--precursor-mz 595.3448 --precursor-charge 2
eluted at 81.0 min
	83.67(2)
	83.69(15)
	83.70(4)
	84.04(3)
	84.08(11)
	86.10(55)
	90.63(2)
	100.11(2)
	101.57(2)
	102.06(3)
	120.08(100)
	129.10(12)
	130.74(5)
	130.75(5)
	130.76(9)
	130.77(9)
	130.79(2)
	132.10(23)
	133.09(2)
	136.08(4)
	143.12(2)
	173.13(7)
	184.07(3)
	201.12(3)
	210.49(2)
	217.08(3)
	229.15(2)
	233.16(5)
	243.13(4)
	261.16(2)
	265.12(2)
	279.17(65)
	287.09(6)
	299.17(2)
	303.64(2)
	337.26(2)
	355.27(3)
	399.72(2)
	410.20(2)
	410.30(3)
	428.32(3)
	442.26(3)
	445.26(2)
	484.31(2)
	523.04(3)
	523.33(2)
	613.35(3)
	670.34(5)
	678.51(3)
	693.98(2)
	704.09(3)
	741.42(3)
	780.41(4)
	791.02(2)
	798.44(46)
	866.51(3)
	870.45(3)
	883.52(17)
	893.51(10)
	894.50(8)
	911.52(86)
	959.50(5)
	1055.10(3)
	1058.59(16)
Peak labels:
132.10: y1
279.17: y2
355.27: b3
484.31: b4
613.35: b5
741.42: b6
798.44: b7
399.72: b7^2
911.52: b8
1058.59: b9
261.16: y2-H2O
337.26: b3-H2O
893.51: b8-H2O
894.50: b8-NH3
883.52: a8
243.13: int LE
299.17: int QGI
84.04: E-H2O immonium
84.08: K-NH3 immonium
86.10: L/I immonium
102.06: E immonium
120.08: F immonium
Top candidate: KLLEEQGIFL (confidence 99%)
Error: -0.3 ppm
Bond coverage: 7 of 9
Protein's organism: Homo sapiens
Neutral mass: 1188.675 Da

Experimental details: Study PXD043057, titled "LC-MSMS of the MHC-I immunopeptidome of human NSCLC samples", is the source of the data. organism=Homo sapiens. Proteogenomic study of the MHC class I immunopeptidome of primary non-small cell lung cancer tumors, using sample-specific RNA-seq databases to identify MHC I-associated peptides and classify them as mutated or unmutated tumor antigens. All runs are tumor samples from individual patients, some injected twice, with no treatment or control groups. Experimental condition: material: lung tumor tissue; clinical group: non-small cell lung carcinoma; extract: MHC class I immunoprecipitation (W6/32), eluted peptides. Protease treatment was omitted before the peptides were measured. Acquisition instrument: orbitrap.